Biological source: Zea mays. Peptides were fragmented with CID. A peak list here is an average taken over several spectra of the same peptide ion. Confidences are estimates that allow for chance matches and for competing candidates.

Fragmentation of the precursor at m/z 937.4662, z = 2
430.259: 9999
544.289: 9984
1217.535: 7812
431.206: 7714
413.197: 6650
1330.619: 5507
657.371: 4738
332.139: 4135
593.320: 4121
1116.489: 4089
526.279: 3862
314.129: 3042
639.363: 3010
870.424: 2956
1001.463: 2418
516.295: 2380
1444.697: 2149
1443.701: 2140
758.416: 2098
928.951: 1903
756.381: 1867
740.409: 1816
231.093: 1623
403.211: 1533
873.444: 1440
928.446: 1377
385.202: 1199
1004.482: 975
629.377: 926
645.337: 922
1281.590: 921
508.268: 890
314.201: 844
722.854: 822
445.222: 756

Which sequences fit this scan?
1) TETVIITDMNYYPVSK, 99%

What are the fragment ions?
430.259 y_4 | 593.320 y_5 +Y | 756.381 y_6 +Y | 870.424 y_7 +N | 1001.463 y_8 +M | 1116.489 y_9 +D | 1217.535 y_10 +T | 1330.619 y_11 +I | 1443.701 y_12 +I | 231.093 b_2 +TE | 332.139 b_3 +T | 431.206 b_4 +V | 544.289 b_5 +I | 657.371 b_6 +I | 758.416 b_7 +T | 873.444 b_8 +D | 1004.482 b_9 +M | 1281.590 b_11 +NY | 314.129 b_3-H2O | 413.197 b_4-H2O | 526.279 b_5-H2O | 639.363 b_6-H2O | 740.409 b_7-H2O | 403.211 a_4 | 516.295 a_5 | 629.377 a_6 | 928.446 p-H2O++ | 314.201 internal-TVI | 928.951 p-H2O++ iso1 | 1444.697 y_12 iso1

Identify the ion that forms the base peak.
m/z 430.259 represents y_4, namely the last 4 residues (PVSK), charge 1+.

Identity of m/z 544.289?
The peak at m/z 544.289 comes from b_5, that is, the first 5 residues (TETVI), charge 1+.

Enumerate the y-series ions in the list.
y4, y5, y6, y7, y8, y9, y10, y11 and y12.